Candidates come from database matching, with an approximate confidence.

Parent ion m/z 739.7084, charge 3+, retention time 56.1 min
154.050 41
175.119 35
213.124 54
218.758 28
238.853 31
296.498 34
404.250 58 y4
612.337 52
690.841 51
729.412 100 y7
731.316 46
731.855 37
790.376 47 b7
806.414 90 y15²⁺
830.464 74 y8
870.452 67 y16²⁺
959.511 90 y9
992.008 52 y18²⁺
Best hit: SM[Oxidation]KDKPSPQDKETPEVSGLK, probable
PTMs: oxidation on M2
Theoretical neutral mass: 2216.0995 Da
Mass error: +1.8 ppm
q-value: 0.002

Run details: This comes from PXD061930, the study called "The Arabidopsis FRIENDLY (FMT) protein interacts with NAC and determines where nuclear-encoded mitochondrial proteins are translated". The sample material stems from Arabidopsis thaliana. The sample: material: seedlings; time: 8 days growth, 6 h biotin labelling; medium: liquid medium; extract: streptavidin-purified biotinylated proteins, on-bead trypsin digest. The digesting enzyme was trypsin. Measured on Q Exactive Plus.